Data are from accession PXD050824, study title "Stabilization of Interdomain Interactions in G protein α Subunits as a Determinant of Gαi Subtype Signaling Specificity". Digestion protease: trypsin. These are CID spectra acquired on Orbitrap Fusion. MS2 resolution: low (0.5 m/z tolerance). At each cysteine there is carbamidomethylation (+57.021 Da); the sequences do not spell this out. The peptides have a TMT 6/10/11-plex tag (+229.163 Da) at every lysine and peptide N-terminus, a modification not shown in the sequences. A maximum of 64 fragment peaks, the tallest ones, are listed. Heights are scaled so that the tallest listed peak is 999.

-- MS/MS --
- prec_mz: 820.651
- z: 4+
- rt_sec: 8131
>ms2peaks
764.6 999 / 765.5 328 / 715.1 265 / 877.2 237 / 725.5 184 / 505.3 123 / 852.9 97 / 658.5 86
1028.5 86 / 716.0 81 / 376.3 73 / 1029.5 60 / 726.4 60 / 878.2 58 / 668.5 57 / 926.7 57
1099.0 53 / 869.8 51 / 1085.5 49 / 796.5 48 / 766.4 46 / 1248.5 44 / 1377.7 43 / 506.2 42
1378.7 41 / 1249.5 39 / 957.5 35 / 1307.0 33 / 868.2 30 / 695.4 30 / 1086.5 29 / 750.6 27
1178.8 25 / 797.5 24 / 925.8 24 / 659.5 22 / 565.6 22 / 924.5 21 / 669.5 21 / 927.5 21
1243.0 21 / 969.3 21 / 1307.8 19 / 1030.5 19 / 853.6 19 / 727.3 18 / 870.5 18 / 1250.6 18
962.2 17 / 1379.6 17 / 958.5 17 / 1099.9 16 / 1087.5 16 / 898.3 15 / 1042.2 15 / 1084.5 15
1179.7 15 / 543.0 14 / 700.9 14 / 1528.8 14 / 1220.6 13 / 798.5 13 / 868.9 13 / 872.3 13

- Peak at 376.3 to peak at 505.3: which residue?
  The gap amounts to 129.0; the matching residue is glutamate (E) at residue mass 129.0.

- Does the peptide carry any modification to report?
  Nope.

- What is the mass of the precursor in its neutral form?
  3278.575 Da, the result of (m/z minus 1.00728) times 4.

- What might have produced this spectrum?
  1. MHCAVDGEWLVPIGQCLCQAGYEK [99%]

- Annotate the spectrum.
  - 376.3: y1+
- 505.3: y2+
- 506.2: y2+ isotope
- 658.5: b9++ or b3+
- 668.5: y3+
- 669.5: y3+ isotope
- 715.1: b10++
- 725.5: y4+
- 726.4: y4+ isotope
- 764.6: b11++
- 796.5: y5+
- 797.5: y5+ isotope
- 868.2: y13-H2O++
- 869.8: b13++
- 877.2: y13++
- 924.5: y6+
- 926.7: y14++
- 1178.8: b18++

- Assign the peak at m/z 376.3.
  The ion at m/z 376.3 is y1+, corresponding to the last residue (K), charge 1+.

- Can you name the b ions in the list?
  b10, b11, b13 and b18.